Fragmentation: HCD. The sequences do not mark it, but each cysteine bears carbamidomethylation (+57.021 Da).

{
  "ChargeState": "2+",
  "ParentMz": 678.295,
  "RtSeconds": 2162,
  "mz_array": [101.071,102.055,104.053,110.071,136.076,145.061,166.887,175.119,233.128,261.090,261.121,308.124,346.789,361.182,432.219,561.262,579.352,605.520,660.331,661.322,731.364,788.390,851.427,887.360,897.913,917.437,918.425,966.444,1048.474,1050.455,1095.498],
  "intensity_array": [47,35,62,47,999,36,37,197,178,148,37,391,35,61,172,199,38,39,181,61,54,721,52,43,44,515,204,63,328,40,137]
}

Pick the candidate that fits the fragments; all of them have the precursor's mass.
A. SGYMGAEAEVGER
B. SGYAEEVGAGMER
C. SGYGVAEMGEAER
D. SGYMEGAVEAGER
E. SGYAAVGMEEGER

Final answer: D, SGYMEGAVEAGER. Counting the matched b and y ions gives 7 for A, 4 for B, 5 for C, 11 for D and 5 for E.

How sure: 0.90
Assignments:
175.119,y1
361.182,y3
432.219,y4
561.262,y5
660.331,y6
731.364,y7
788.390,y8
917.437,y9
1048.474,y10
145.061,b2
308.124,b3
261.090,internal ME
102.055,imm. E
104.053,imm. M
136.076,imm. Y